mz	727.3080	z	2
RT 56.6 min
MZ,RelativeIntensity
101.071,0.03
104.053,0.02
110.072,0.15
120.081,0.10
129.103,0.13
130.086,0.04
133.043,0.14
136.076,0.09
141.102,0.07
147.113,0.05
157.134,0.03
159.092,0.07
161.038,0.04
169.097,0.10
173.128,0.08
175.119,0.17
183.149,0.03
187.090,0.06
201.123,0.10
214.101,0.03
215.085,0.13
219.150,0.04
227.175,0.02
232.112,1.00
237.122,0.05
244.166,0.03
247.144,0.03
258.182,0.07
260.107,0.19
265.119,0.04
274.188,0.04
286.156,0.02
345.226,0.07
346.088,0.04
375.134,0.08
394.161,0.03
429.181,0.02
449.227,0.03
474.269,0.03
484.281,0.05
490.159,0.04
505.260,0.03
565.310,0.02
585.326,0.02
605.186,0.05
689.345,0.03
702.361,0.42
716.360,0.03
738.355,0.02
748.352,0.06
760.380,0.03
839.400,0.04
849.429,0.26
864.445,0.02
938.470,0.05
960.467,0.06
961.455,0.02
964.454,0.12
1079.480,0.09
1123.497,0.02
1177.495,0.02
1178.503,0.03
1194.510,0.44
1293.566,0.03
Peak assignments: y1 +R (175.119) | y2 +V (274.188) | y3 +A (345.226) | y4 +E (474.269) | y6 +PM (702.361) | y7 +F (849.429) | y8 +D (964.454) | y9 +D (1079.480) | y10 +D (1194.510) | y11 +V (1293.566) | b2 +C(cam)V (260.107) | b3 +D (375.134) | b4 +D (490.159) | b5 +D (605.186) | y10-NH3 (1177.495) | a1 (133.043) | a2 (232.112) | internal-DDD (346.088) | internal-PMEA (429.181) | imm. M (104.053) | imm. F (120.081)
Possible sequences:
#1 C(cam)VDDDFPMEAVR, 99%
Theoretical neutral mass: 1452.6014 Da
Explained intensity: 61%
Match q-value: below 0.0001
From protein: Exodeoxyribonuclease III (BHS09_25950, A0AAE6G365)
Species: Myxococcus xanthus
Measured neutral mass: 1452.601 Da
Order taken from the database: P7-M8

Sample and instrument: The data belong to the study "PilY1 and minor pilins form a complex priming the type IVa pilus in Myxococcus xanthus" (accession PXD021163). Organism of origin: Myxococcus xanthus DK 1622. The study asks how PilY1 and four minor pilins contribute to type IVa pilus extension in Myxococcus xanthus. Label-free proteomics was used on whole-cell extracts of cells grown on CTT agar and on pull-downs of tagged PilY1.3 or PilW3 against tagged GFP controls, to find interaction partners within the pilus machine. Experimental condition: strain: DK1622 derivative. The proteins had been digested by trypsin. Which instrument? Q Exactive.